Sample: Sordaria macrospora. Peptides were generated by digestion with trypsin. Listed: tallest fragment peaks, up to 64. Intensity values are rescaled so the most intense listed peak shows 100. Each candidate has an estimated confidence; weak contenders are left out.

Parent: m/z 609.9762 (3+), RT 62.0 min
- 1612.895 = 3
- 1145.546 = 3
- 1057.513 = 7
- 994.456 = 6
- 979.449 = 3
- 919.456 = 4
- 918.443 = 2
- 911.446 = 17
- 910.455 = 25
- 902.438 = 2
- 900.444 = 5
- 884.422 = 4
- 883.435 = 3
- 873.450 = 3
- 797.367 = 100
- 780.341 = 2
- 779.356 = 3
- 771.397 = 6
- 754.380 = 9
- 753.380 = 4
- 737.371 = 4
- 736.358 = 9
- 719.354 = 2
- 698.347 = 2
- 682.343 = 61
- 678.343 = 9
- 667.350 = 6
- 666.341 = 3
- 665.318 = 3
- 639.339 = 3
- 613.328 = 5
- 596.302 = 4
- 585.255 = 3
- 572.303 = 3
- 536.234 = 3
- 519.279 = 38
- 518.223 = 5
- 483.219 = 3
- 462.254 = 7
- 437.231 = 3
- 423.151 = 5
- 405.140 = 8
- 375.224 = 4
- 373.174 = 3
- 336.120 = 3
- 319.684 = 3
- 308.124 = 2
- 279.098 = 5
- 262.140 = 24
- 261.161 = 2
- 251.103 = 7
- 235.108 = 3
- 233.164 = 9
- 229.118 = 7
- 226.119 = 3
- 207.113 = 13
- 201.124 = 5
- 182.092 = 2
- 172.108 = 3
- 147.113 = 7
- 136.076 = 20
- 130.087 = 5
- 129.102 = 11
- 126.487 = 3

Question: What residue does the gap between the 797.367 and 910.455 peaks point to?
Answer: The distance between the peaks is 113.088, which fits the residue mass of leucine or isoleucine (L/I), 113.084.

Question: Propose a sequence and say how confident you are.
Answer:
* QADKGLASFLDYGSIDK (secure, 99%)

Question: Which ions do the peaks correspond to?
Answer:
mz,ion
129.102,y1-H2O
130.087,y1-NH3
136.076,imm Y
147.113,y1
172.108,a2
182.092,b2-H2O
201.124,SI internal
207.113,SF-CO internal
229.118,LD internal
233.164,FL-CO internal
235.108,SF internal
251.103,DY-CO internal
261.161,FL internal
262.140,y2
279.098,DY internal
308.124,YGS internal
336.120,DYG internal
373.174,GSID internal
375.224,y3
423.151,DYGS internal
462.254,y4
483.219,b5-NH3
519.279,y5
596.302,b6-NH3
613.328,b6
665.318,y6-NH3
667.350,b7-NH3
682.343,y6
753.380,b8-H2O
754.380,b8-NH3
771.397,b8
779.356,y7-H2O
780.341,y7-NH3
797.367,y7
900.444,b9-H2O
910.455,y8
1057.513,y9

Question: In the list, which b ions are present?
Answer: b6 and b8.

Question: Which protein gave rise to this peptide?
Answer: Elongation factor Tu (SMACR_02588, A0A8S8ZRP3), residues 124 to 140.

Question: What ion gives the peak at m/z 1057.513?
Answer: Peak m/z 1057.513 -> y9: the last 9 residues (FLDYGSIDK), charge 1+.

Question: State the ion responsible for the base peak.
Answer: You are looking at y7 at m/z 797.367, which corresponds to the last 7 residues (DYGSIDK), charge 1+.